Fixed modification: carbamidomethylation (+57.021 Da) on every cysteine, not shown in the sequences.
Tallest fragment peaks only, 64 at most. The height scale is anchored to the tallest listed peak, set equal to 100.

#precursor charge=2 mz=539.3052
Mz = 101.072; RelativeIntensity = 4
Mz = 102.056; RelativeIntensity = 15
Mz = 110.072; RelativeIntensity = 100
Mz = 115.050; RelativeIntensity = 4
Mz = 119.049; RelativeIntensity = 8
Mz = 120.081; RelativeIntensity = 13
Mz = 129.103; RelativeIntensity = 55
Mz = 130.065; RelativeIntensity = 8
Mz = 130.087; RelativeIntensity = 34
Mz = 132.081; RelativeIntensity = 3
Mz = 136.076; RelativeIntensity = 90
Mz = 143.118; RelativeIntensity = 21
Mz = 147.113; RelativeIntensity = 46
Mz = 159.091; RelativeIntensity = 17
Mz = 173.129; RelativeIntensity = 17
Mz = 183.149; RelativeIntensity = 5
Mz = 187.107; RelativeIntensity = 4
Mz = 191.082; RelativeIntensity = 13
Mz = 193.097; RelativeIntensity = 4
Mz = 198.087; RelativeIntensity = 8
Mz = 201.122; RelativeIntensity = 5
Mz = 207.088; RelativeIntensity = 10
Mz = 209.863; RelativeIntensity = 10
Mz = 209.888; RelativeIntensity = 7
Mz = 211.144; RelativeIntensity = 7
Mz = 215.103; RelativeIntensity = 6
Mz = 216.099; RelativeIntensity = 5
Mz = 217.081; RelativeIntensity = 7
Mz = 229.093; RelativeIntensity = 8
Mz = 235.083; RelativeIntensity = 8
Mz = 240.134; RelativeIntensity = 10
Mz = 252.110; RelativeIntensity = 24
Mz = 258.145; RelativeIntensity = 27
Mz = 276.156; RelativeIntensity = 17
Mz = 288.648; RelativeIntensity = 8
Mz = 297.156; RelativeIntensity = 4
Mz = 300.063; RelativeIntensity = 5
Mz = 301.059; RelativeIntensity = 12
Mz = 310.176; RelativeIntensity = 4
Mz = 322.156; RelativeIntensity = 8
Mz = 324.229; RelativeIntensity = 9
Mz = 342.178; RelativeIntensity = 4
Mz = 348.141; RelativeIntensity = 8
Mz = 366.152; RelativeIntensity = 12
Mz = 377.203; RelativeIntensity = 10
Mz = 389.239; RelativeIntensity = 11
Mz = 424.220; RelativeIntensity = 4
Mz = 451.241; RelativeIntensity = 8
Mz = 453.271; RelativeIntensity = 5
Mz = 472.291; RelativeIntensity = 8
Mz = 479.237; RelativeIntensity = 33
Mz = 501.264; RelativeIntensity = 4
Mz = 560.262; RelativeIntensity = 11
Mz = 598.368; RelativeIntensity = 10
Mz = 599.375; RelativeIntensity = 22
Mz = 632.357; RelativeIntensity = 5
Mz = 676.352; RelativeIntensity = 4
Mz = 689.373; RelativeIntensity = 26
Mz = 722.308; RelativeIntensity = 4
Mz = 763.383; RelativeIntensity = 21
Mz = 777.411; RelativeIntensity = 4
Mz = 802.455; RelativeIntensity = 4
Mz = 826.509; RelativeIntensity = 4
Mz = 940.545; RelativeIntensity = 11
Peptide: HNNLPLLEK
Assignment confidence: 0.99
Mods: none | Calculated mass: 1076.5978 Da | Matched intensity: 57% | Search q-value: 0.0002 | Source protein: Membrane protein (CD630_19280, Q187N9) | Taxon: Clostridioides difficile | Neutral mass: 1076.596 Da
Ions assigned:
ion	m/z
imm H	110.072
y1-H2O	129.103
y1	147.113
y1-NH3	130.087
b4	479.237
y2-H2O	258.145
b6	689.373
b2	252.110
y5	599.375
y2	276.156
imm E	102.056
b3	366.152
y3	389.239
y8	940.545
int. LPL	324.229
b2-NH3	235.083
b3-H2O	348.141
a4	451.241
b5^2+	288.648
int. NN	229.093
int. LP	211.144
int. PLLE	453.271
int. LP-CO	183.149
y7	826.509
int. NNL	342.178
b7	802.455

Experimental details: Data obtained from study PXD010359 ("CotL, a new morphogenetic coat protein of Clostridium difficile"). The sample was taken from Clostridioides difficile 630. Digestion enzyme: trypsin. Measured on Q Exactive HF (HCD).